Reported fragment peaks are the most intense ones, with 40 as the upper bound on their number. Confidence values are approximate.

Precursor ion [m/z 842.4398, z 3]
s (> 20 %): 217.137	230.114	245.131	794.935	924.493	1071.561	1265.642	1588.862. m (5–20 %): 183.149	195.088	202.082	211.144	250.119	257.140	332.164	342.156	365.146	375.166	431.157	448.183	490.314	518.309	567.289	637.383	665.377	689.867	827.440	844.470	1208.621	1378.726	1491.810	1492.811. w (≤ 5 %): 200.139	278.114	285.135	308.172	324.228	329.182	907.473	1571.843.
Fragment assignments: {"567.289": "y5", "827.440": "y7 +FI", "924.493": "y8 +P", "1071.561": "y9 +F", "1208.621": "y10 +H", "1265.642": "y11 +G", "1378.726": "y12 +I", "689.867": "y12 2+", "1491.810": "y13 +L", "1588.862": "y14 +P", "794.935": "y14 2+", "844.470": "y15 2+ +V", "245.131": "b2 +ML", "332.164": "b3 +S", "907.473": "y8-NH3", "1571.843": "y14-NH3", "217.137": "a2", "183.149": "internal PL-CO", "195.088": "internal GH", "202.082": "internal SN", "211.144": "internal PL", "230.114": "internal TQ", "250.119": "internal NY-CO", "257.140": "internal HF-CO", "278.114": "internal NY", "285.135": "internal HF", "308.172": "internal IGH", "324.228": "internal PLI", "329.182": "internal TQV", "342.156": "internal GHF", "365.146": "internal SNY", "518.309": "internal PLIGH", "665.377": "internal PLIGHF", "1492.811": "y13 M+1"}
Putative IDs:
* MLSNYTQVPLIGHFPFIASFSR (confidence 0.99)
PTMs: none | Molecular formula: C119H177N29O30S | Calculated mass: 2524.2937 Da | Mass error: +1.5 ppm | Bond coverage: 12 of 21 | Residues the ladder does not order: M1-L2, N4-Q7, F16-I17, A18-R22

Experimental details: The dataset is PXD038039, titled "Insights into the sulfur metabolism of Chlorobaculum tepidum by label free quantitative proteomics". This one is from Chlorobaculum tepidum TLS. Sample details: material: whole cell lysate; time: 40 hours post incubation. Enzymatic digestion was performed using trypsin. Precursor fragmentation: HCD.